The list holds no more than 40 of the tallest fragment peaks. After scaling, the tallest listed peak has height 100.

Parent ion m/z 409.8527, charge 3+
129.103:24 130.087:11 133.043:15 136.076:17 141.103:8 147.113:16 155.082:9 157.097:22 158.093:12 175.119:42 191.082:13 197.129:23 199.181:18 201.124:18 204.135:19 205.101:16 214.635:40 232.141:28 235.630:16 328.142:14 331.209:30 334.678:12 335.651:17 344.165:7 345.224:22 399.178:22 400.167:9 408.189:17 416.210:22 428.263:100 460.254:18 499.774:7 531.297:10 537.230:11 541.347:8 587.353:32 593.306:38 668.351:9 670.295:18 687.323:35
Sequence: (ac)-DLHEAC(cam)DLGR
Reliability: probable
PTMs: acetylation on the N-terminus and carbamidomethylation on C6
Molecular formula: C49H78N16O19S
Monoisotopic mass: 1226.5350 Da
Precursor error: +1.0 ppm
Share of listed intensity explained: 20%
Residues the ladder does not order: D1-H3, A5-C6
Peak identities:
| m/z | ion |
|---|---|
| 133.043 | imm C(cam) |
| 158.093 | y1-NH3 |
| 175.119 | y1 |
| 232.141 | y2 |
| 345.224 | y3 |
| 408.189 | b3 |
| 460.254 | y4 |
| 537.230 | b4 |

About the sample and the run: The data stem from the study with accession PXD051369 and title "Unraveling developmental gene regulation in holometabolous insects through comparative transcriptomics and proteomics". Taxon: Bombyx mori. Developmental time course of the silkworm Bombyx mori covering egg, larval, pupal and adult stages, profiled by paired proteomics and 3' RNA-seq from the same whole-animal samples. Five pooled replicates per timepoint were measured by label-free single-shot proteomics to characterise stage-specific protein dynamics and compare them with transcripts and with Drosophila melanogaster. Sample conditions: material: whole animal; time: pupa, day 3 post-pupation; stage: pupa. Proteins were proteolysed with trypsin. These are HCD spectra acquired on Orbitrap Exploris 480.